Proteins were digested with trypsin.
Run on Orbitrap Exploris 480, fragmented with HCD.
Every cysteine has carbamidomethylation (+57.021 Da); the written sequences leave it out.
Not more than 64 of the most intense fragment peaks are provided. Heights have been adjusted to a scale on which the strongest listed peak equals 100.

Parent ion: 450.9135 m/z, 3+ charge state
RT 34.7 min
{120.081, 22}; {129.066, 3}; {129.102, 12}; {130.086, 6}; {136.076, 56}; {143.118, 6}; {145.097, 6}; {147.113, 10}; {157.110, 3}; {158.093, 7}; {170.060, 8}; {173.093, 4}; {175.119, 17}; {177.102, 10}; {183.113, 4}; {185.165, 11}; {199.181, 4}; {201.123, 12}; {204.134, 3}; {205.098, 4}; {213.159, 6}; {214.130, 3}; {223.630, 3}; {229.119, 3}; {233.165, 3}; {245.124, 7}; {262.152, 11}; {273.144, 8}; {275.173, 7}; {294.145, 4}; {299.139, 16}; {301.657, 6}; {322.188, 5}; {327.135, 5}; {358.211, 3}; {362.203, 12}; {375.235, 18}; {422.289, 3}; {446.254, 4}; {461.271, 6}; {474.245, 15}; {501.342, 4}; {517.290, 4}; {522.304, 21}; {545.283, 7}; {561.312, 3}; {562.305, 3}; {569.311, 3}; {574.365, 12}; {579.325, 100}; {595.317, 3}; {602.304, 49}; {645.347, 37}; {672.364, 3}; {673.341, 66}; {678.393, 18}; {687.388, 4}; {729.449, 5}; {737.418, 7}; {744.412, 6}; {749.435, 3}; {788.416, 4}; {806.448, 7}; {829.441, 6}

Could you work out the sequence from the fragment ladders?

The neutral mass is 1349.719 Da for the 3+ precursor at m/z 450.9135.

y ions read from the C-terminal end; the starting point is water plus a proton (19.018):
y1 175.119: +156.101 = R
y2 262.152: +87.033 = S
y3 375.235: +113.083 = L/I
y4 522.304: +147.069 = F
y5 579.325: +57.021 = G
y6 678.393: +99.068 = V
y7 749.435: +71.042 = A
y8 806.448: +57.013 = G
Last y -> MH+ (whole peptide): 544.28 = a gap of unknown composition

From a start of one proton (1.007), the b ions read from the N-terminal end:
b2 214.130: +213.123 = a gap (could be G + R, or N + V, in either order)
b4 474.245: +260.115 = a gap (could be L/I + M(+15.99), or P + Y, in either order)
b5 545.283: +71.038 = A
b6 602.304: +57.021 = G
b7 673.341: +71.037 = A
b? 829.441: +156.100 = a gap (could be R, or G + V, in either order)

Putting the steps together: (213.123 Da)(260.115 Da)AGAVGFLSR. This is not a full sequence. I and L are not distinguished.

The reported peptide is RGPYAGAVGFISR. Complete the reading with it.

The gap of 213.123 is RG, calculated 213.123.
The gap of 260.115 is PY, calculated 260.116.
Peptide mass: 1349.720 Da (calculated).

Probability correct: 99%
Interpreted peaks: 120.081 is immonium F | 129.066 is AG internal | 136.076 is immonium Y | 157.110 is y1-18 | 158.093 is y1-17 | 175.119 is y1 | 177.102 is GF-28 internal | 183.113 is IS-18 internal | 201.123 is IS internal | 205.098 is GF internal | 214.130 is b2 | 245.124 is y2-17 | 262.152 is y2 | 273.144 is b5^2+ | 301.657 is b6^2+ | 358.211 is y3-17 | 375.235 is y3 | 446.254 is a4 | 474.245 is b4 | 517.290 is a5 | 522.304 is y4 | 545.283 is b5 | 561.312 is y5-18 | 562.305 is y5-17 | 569.311 is y11^2+ | 579.325 is y5 | 602.304 is b6 | 645.347 is a7 | 673.341 is b7 | 678.393 is y6 | 749.435 is y7 | 806.448 is y8 | 829.441 is b9